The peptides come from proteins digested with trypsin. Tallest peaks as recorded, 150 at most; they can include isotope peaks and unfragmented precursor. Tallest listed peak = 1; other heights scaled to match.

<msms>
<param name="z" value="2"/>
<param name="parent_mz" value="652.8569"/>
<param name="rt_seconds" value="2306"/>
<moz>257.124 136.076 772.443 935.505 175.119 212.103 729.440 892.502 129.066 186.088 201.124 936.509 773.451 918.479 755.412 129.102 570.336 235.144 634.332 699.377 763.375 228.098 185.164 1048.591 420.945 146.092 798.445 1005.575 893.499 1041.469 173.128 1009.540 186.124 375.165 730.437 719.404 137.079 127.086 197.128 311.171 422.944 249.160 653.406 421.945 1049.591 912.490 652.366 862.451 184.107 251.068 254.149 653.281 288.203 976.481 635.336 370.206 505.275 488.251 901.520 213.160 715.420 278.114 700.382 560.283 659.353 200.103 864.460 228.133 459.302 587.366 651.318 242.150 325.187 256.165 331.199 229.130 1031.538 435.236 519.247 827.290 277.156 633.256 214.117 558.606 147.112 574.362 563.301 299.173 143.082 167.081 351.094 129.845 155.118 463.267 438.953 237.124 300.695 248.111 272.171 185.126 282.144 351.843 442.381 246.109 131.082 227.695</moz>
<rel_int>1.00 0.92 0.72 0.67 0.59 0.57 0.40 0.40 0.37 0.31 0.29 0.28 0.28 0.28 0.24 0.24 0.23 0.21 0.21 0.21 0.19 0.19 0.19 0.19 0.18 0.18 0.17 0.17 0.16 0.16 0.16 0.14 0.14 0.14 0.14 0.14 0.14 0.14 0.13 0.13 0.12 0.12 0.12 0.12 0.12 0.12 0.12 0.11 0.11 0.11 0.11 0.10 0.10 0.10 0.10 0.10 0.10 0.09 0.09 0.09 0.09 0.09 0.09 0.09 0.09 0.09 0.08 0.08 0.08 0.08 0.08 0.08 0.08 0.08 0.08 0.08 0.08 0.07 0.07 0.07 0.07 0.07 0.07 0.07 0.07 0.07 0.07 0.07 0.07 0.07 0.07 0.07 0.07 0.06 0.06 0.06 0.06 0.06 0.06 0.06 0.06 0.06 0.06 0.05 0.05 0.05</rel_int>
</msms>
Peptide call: AGQLYGQQK(+43.01)IR, probability 90%
Molecular formula: C56H93N19O17
Calculated monoisotopic mass: 1303.6997 Da
Precursor mass error: -0.3 ppm
Explained intensity: 39%
Bond coverage: 9 of 10
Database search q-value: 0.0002
Measured neutral mass: 1303.699 Da
Residues the ladder does not order: A1-G2
Assignments: 257.124 -> b3, 136.076 -> Y immonium, 772.443 -> y6, 935.505 -> y7, 175.119 -> y1, 129.066 -> b2, 936.509 -> y7 isotope, 773.451 -> y6 isotope, 918.479 -> y7-NH3, 755.412 -> y6-NH3, 570.336 -> y4-NH3, 1048.591 -> y8, 137.079 -> Y immonium isotope, 1049.591 -> y8 isotope, 288.203 -> y2, 370.206 -> b4, 715.420 -> y5, 459.302 -> y3, 587.366 -> y4, 229.130 -> a3, 299.173 -> int GQL